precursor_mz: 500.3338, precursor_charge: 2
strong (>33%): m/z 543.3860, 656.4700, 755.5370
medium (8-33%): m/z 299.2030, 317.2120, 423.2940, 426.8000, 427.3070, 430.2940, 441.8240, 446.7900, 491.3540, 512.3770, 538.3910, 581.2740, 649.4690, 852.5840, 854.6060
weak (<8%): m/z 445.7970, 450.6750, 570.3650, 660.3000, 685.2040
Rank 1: FPVLLILGK - near certain
Modifications: none
Calculated monoisotopic mass: 998.6528 Da
Mass error: +0.2 ppm
Bond coverage: 6 of 8
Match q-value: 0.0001
Observed mass: 998.653 Da
Residues whose order the peaks leave open: L7-K9
Assigned peaks: 317.2120 -> y3 | 543.3860 -> y5 | 656.4700 -> y6 | 755.5370 -> y7 | 852.5840 -> y8 | 426.8000 -> y8^2 | 570.3650 -> b5 | 423.2940 -> int(PVLL)

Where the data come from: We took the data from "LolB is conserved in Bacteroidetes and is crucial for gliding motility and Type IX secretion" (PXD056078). Sample from Flavobacterium johnsoniae. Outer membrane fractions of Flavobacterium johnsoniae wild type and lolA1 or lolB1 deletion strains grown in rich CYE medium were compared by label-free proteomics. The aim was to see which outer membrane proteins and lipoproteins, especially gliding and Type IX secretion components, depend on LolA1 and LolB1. For digestion, trypsin was used. The instrument in this experiment was timsTOF Pro.